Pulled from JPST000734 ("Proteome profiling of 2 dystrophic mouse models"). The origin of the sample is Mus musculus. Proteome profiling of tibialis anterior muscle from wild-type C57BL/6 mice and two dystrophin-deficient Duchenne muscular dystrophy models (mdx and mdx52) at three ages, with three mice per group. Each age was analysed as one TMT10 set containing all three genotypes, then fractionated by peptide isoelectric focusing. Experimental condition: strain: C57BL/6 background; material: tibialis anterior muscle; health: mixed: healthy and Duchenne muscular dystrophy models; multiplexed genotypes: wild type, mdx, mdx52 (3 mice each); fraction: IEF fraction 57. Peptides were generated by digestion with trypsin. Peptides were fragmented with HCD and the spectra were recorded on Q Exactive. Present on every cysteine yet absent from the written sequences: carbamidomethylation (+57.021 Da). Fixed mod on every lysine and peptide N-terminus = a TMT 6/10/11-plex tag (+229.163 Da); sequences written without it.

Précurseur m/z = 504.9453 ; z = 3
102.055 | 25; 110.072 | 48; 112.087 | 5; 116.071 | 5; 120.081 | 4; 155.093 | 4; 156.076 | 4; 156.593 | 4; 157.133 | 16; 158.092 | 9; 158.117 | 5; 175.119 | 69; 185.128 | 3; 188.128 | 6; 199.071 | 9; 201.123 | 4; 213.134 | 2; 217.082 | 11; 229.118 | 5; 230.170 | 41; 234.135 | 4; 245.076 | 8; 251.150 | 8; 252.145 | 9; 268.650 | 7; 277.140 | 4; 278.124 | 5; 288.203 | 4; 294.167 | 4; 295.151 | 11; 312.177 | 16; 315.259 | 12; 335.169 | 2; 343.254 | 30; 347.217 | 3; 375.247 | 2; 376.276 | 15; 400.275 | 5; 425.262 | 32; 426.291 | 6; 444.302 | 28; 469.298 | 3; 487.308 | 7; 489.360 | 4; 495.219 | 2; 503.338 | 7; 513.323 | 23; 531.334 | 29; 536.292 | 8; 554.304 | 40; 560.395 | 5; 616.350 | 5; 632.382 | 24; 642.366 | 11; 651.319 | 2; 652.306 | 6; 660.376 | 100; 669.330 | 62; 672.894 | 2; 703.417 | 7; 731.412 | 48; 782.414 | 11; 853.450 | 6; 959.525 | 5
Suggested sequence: ITSEAIDELHR - very strong
PTMs: only the fixed ones
Elemental formula: C62[13C]4H110N17[15N]O22
Theoretical neutral mass: 1511.8147 Da
Explained intensity: 88%
Bond coverage: 10 of 10
Neutral mass: 1511.814 Da
Matched peaks: 102.055 (imm E) | 110.072 (imm H) | 112.087 (imm R-NH3) | 156.593 (y2^2+) | 157.133 (internal-AI-CO) | 158.092 (y1-NH3) | 175.119 (y1) | 185.128 (internal-AI) | 199.071 (internal-SE-H2O) | 201.123 (internal-ID-CO) | 213.134 (y3^2+) | 217.082 (internal-SE) | 229.118 (internal-ID) | 230.170 (intact tag) | 245.076 (internal-DE) | 251.150 (internal-LH) | 268.650 (y4-H2O^2+) | 294.167 (y2-H2O) | 295.151 (y2-NH3) | 312.177 (y2) | 315.259 (a1) | 335.169 (y5^2+) | 343.254 (b1) | 425.262 (y3) | 426.291 (b2-H2O) | 444.302 (b2) | 495.219 (internal-DELH) | 503.338 (a3) | 513.323 (b3-H2O) | 531.334 (b3) | 536.292 (y4-H2O) | 554.304 (y4) | 632.382 (a4) | 642.366 (b4-H2O) | 651.319 (y5-H2O) | 652.306 (y5-NH3) | 660.376 (b4) | 669.330 (y5) | 703.417 (a5) | 731.412 (b5) | 782.414 (y6) | 853.450 (y7) | 959.525 (b7)